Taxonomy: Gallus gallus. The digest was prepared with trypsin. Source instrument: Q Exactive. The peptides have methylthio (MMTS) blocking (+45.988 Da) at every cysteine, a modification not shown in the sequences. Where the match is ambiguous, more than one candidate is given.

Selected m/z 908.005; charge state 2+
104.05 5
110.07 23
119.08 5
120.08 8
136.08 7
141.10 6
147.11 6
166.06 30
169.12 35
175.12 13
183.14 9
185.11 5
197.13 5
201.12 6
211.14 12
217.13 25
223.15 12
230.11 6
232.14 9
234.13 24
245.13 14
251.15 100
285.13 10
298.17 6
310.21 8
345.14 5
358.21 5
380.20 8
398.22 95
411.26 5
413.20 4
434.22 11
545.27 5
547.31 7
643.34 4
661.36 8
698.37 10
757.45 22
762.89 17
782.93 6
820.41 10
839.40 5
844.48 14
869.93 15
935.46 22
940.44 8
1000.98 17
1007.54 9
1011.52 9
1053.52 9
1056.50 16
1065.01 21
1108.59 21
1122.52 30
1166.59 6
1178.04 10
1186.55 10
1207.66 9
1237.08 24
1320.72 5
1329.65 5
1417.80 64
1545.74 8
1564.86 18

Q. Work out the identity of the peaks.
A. 147.11 (y1 +K); 434.22 (y4 +SAE); 547.31 (y5 +I); 757.45 (y7 +PI); 844.48 (y8 +S); 1007.54 (y9 +Y); 1108.59 (y10 +T); 1207.66 (y11 +V); 1417.80 (y13 +PL); 1564.86 (y14 +F); 782.93 (y14^2+); 251.15 (b2 +IH); 398.22 (b3 +F); 223.15 (a2); 201.12 (int VT); 211.14 (int PL); 217.13 (int FP-CO); 245.13 (int FP); 285.13 (int HF); 358.21 (int FPL); 411.26 (int PLVT); 661.36 (int PLVTYS); 110.07 (imm(H)); 120.08 (imm(F)); 136.08 (imm(Y))

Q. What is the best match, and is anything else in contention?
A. IHFPLVTYSPIISAEK
Conf.: confident, 99%
Competing matches: none found

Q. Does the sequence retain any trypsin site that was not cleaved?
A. No site was missed.

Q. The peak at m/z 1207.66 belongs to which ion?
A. m/z 1207.66 is identified as y11, representing the last 11 residues (VTYSPIISAEK), charge 1+.